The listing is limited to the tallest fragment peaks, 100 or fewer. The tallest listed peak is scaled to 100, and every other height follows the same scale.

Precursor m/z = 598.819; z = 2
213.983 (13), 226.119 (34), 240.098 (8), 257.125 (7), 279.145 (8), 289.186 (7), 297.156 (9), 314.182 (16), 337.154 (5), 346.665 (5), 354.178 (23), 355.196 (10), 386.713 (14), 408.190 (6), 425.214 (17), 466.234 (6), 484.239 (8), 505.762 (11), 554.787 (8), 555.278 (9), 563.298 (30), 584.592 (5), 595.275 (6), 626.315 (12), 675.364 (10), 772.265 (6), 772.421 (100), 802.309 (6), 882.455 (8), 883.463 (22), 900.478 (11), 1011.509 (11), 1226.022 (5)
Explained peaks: 226.119 is internal-PQ, 257.125 is internal-QQ, 279.145 is b3-H2O, 289.186 is y3, 297.156 is b3, 354.178 is internal-PQQ, 355.196 is internal-PGK(+72.02), 386.713 is y7(2+), 408.190 is b4-NH3, 425.214 is b4, 484.239 is internal-PGK(+72.02)E, 505.762 is y9-H2O(2+), 554.787 is y10-NH3(2+), 555.278 is internal-PGK(+72.02)EA, 563.298 is y10(2+), 626.315 is internal-PGK(+72.02)EAA, 675.364 is y6, 772.421 is y7, 900.478 is y8, 1011.509 is y9-NH3
Candidate: APQQPGK(+72.02)EAAK
Estimated probability: 85%
Other candidates: nothing close
Modifications: lactylation on K7
Molecular formula: C51H85N15O18
Monoisotopic mass: 1195.6197 Da
Share of listed intensity explained: 75%
Source protein: Msx2-interacting protein (SPEN, Q96T58)
Residues: 3225-3235
Organism: Homo sapiens
Neutral mass: 1195.623 Da

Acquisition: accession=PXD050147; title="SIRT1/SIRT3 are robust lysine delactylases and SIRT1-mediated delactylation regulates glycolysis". The biological source of the sample is Homo sapiens. Proteolysis was carried out with trypsin. Fragmentation by HCD; spectra measured on Q Exactive HF.